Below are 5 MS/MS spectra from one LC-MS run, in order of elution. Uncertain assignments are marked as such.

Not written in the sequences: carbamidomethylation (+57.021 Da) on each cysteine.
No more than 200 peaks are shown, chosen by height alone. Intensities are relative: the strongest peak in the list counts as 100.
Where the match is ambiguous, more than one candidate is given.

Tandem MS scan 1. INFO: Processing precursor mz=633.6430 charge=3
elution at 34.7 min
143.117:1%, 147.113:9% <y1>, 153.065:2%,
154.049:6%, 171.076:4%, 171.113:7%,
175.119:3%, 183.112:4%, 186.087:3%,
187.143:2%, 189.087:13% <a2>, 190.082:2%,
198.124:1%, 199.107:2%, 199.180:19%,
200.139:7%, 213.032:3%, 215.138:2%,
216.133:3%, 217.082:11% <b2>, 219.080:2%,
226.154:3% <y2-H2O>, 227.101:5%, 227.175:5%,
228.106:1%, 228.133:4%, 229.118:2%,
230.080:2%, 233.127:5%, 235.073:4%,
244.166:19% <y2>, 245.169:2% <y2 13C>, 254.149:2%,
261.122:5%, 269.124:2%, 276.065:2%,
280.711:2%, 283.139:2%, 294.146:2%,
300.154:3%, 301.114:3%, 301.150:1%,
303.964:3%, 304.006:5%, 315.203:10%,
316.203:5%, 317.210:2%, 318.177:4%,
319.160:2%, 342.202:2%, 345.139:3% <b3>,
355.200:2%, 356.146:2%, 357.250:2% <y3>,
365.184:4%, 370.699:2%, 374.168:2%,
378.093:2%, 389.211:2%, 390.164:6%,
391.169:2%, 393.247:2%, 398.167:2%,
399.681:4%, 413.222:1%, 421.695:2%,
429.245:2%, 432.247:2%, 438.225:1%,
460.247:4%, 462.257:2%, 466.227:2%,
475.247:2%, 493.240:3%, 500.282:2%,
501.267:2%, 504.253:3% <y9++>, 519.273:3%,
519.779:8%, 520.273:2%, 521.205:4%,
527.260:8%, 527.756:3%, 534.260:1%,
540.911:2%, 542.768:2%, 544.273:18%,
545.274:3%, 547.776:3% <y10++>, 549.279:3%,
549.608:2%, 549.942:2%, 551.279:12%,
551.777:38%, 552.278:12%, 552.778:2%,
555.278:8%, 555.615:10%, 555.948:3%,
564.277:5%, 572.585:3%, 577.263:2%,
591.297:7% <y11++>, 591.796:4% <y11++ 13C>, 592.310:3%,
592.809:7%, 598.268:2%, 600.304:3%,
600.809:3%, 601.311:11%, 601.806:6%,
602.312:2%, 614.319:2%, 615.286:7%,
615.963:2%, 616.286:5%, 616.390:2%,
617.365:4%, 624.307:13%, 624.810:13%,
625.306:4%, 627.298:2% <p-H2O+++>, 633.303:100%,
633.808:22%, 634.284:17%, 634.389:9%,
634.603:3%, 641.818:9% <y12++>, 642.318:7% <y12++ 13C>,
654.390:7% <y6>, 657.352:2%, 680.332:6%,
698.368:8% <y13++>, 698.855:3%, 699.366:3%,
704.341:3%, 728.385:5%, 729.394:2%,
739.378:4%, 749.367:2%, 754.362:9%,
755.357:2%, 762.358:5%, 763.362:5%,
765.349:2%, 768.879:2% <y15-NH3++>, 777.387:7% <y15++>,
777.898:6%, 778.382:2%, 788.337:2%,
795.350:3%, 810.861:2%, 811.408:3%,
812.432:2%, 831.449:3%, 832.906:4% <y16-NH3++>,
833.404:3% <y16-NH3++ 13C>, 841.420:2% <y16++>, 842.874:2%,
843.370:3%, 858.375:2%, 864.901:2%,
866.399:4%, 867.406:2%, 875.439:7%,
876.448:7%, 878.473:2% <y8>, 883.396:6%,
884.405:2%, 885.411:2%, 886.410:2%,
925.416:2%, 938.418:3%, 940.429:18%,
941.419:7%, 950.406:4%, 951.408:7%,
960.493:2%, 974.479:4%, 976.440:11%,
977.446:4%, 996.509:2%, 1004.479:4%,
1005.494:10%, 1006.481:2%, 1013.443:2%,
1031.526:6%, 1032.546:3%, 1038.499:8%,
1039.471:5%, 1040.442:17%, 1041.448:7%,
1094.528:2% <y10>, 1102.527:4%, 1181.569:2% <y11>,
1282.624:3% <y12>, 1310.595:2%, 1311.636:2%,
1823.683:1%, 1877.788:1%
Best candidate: SEQGTLTSSESHPEAIPK via the M+1 peak, 98%
Explained intensity: 14% | Bonds covered: 12 of 17 | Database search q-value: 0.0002 | Protein match: DLG associated protein 4 (DLGAP4, A0A3Q1NE17) | Location: 644-661 | Neutral mass: 1897.907 Da (M+1 peak) | Order taken from the database: S1-E2, G4-T5, S11-H12, P13-A15

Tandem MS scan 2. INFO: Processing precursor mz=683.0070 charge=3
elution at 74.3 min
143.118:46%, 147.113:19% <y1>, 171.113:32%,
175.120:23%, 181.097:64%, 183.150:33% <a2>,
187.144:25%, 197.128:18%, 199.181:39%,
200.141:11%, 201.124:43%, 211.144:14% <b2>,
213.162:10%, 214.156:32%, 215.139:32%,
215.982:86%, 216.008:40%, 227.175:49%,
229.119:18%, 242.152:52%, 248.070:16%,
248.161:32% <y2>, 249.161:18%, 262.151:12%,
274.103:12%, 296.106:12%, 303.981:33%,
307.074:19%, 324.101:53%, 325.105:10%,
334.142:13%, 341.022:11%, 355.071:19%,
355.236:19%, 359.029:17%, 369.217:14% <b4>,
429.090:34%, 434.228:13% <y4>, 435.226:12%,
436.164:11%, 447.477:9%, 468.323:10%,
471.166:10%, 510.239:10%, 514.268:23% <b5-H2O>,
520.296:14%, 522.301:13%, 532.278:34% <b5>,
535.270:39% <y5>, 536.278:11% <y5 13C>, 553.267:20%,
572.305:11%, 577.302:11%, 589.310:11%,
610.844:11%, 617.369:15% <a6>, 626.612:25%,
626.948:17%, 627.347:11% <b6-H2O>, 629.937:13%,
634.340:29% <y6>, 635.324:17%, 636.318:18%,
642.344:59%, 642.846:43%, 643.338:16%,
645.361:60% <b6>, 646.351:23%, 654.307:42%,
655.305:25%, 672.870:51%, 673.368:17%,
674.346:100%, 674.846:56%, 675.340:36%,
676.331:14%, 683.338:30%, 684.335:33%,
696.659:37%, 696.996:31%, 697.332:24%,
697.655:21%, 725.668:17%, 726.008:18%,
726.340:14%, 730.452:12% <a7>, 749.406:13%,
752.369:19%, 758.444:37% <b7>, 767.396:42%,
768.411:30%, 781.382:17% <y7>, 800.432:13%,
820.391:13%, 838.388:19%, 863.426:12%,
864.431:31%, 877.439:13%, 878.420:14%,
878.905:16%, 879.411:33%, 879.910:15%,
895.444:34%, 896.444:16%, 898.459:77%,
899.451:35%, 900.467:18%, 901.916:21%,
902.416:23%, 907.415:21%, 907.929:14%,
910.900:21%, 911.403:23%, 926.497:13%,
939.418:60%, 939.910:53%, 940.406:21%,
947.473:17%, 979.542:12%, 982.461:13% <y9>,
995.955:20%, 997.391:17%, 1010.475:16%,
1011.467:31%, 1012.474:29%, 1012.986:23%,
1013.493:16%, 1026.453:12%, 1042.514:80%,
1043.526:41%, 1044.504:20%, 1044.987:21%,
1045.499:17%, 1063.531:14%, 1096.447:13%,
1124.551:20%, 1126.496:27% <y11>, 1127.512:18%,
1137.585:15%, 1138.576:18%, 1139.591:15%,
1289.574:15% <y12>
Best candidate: PLGTYILYGSSNM(ox)VTGETK, 99%
Explained intensity: 13% | Bonds covered: 13 of 18 | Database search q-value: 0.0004 | Protein match: Vesicle amine transport 1 like (VAT1L, F6RA71) | Location: 369-387 | Neutral mass: 2045.999 Da | Order taken from the database: P1-L2, G3-T4, G9-S10, S11-N12, G16-E17

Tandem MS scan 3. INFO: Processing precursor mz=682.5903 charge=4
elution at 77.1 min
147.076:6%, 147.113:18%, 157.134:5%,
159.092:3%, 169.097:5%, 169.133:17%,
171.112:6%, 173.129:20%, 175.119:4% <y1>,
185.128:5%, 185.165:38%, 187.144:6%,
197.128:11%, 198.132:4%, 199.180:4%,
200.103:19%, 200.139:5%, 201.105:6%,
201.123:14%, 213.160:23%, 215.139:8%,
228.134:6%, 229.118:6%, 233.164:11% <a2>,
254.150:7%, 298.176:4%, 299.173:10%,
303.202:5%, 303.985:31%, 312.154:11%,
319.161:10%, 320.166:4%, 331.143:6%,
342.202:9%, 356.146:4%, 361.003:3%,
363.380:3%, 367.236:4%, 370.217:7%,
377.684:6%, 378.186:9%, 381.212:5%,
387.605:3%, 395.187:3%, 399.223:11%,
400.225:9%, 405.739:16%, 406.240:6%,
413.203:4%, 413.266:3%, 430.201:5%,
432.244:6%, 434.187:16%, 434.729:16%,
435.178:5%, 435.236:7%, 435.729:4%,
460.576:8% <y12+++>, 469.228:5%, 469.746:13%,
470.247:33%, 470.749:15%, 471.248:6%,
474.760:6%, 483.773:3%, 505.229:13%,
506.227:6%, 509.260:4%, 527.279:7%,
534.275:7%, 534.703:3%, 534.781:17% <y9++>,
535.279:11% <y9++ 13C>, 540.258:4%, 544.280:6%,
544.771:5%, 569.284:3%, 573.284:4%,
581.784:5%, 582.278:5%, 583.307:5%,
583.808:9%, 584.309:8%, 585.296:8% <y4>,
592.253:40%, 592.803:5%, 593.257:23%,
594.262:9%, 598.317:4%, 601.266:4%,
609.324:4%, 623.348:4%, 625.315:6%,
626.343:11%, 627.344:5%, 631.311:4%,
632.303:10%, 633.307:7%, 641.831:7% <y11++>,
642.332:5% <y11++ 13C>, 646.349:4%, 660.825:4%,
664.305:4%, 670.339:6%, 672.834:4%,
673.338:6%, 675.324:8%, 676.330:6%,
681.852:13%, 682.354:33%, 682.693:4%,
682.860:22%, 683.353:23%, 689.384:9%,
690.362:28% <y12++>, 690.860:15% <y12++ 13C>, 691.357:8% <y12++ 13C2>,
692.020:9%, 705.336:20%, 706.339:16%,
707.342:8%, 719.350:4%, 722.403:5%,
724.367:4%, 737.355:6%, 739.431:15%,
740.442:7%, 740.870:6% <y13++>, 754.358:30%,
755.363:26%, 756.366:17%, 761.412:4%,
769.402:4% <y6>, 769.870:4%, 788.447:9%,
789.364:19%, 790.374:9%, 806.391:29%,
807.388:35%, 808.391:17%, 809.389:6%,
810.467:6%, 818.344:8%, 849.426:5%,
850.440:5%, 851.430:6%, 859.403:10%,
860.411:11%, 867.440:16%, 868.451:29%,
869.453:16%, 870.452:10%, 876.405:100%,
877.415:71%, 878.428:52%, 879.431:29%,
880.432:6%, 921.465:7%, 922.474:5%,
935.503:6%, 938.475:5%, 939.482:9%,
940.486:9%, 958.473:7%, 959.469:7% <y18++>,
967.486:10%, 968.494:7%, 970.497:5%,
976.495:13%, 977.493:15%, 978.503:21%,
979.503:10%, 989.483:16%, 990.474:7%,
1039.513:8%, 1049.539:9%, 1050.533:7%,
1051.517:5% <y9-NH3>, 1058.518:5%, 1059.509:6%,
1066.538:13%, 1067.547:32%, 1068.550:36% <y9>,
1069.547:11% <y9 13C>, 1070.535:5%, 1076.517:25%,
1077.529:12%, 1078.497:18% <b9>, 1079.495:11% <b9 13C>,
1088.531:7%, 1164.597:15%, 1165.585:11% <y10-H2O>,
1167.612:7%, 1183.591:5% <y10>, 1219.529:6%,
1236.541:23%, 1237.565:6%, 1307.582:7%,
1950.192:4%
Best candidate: LFDNRYGPDPATPVDPTTAIHLCR via the M+1 peak, 90%
Explained intensity: 11% | Bonds covered: 10 of 23 | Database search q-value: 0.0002 | Protein match: Fatty acid synthase (FASN, A0ABI0NT64) | Location: 979-1002 | Neutral mass: 2726.332 Da (M+1 peak) | Order taken from the database: L1-Y6, G7-D9, P10-A11, P16-T18, A19-I20, H21-C23

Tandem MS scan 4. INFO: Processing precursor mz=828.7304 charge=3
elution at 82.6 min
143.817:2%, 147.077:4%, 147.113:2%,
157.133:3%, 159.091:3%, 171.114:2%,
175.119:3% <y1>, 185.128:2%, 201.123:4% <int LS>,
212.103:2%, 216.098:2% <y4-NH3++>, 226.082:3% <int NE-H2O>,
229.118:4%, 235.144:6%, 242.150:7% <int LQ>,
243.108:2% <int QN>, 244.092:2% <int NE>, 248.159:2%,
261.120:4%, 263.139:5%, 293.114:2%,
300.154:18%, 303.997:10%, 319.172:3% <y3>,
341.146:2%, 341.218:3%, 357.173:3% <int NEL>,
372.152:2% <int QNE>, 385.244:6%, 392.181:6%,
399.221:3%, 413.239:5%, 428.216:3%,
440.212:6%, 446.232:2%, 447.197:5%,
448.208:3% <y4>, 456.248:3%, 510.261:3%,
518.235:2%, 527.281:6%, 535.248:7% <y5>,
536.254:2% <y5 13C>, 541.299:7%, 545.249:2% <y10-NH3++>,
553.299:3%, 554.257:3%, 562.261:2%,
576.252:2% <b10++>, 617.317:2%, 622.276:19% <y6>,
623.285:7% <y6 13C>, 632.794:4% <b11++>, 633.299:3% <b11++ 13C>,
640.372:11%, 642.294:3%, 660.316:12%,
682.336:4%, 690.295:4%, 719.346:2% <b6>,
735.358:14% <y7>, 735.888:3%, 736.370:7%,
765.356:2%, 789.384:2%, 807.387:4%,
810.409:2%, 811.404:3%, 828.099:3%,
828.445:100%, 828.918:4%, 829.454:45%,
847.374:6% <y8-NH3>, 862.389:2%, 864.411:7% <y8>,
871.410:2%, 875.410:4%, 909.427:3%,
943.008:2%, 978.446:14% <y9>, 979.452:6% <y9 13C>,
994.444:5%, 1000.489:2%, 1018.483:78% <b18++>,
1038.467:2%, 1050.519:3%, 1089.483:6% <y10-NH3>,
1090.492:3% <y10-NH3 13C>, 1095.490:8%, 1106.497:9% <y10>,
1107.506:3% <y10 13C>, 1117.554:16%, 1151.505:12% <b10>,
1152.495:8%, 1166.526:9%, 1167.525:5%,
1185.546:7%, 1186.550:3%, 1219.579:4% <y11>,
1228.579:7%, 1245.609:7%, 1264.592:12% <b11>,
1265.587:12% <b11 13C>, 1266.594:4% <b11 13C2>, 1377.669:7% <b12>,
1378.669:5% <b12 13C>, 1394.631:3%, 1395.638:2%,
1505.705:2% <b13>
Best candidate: YGFTHLSTDELLQNELSSESGR via the M+1 peak, 99%
Explained intensity: 39% | Bonds covered: 12 of 21 | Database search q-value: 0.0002 | Protein match: Adenylate kinase isoenzyme 5 (Ak5, A4IFD0) | Location: 400-421 | Neutral mass: 2483.169 Da (M+1 peak) | Order taken from the database: Y1-L6, S7-E10, S20-G21

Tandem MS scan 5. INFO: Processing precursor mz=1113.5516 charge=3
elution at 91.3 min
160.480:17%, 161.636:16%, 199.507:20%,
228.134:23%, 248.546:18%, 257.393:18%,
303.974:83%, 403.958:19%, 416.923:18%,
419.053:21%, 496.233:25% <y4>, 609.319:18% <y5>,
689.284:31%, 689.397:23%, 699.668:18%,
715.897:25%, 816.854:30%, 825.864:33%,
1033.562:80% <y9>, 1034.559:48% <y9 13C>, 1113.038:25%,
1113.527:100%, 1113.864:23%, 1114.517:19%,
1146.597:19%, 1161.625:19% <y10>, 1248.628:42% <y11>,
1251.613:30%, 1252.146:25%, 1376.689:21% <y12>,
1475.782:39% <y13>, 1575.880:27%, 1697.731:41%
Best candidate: IEFETNPESSTADQTLVVQSQPVEVIYDAK via the M+1 peak, 60%
Neutral mass: 3337.633 Da (M+1 peak)

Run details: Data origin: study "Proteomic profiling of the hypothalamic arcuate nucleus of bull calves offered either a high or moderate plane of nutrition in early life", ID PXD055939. Organism: Bos taurus. The sample: material: hypothalamic arcuate nucleus. Peptides were generated by digestion with trypsin. Run on Q Exactive HF, fragmented with HCD.